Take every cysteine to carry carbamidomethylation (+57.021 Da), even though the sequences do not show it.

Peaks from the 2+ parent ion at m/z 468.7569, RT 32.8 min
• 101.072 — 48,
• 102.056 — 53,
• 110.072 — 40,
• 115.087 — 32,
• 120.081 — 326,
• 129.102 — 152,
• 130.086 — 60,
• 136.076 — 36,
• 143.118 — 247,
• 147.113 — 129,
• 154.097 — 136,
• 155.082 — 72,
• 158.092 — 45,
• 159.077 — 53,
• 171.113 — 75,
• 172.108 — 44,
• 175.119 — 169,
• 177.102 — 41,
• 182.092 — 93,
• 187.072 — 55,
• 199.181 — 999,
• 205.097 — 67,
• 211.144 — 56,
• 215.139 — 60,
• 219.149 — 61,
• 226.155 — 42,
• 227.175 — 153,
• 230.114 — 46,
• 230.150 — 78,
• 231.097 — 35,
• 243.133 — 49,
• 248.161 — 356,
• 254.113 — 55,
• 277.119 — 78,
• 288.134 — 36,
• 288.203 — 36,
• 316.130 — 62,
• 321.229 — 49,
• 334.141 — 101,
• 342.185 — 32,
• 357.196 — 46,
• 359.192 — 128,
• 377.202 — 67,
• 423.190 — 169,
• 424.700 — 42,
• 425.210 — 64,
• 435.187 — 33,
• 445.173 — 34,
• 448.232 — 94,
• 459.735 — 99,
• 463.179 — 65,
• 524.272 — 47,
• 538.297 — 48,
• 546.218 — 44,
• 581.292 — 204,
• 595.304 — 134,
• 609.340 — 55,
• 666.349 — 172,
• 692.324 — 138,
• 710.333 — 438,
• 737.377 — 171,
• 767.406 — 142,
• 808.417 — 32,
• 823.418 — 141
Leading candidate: IIEGFETK
ID confidence: high
PTMs: none | Theoretical neutral mass: 935.4964 Da | Mass error: +3.0 ppm | Matched intensity: 60% | Backbone bonds with an ion: 7 of 7 | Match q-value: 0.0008 | Protein: Dynein-1-beta heavy chain, flagellar inner arm I1 complex (DHC10, Q9MBF8)
Fragment ions:
147.113 → y1
248.161 → y2
377.202 → y3
524.272 → y4
581.292 → y5
710.333 → y6
823.418 → y7
227.175 → b2
129.102 → y1-H2O
130.086 → y1-NH3
230.150 → y2-H2O
359.192 → y3-H2O
692.324 → y6-H2O
199.181 → a2
159.077 → internal-EG-CO
177.102 → internal-GF-CO
187.072 → internal-EG
205.097 → internal-GF
215.139 → internal-IE-CO
231.097 → internal-ET
243.133 → internal-IE
277.119 → internal-FE
316.130 → internal-EGF-H2O
334.141 → internal-EGF
435.187 → internal-GFET
463.179 → internal-EGFE
102.056 → E immonium
120.081 → F immonium

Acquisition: Sample origin: Chlamydomonas reinhardtii. Experimental condition: strain: 21gr (CC-1690, mt+); genotype: wild type; material: cilia. The proteins underwent trypsin digestion. Data were collected with HCD fragmentation on Q Exactive HF.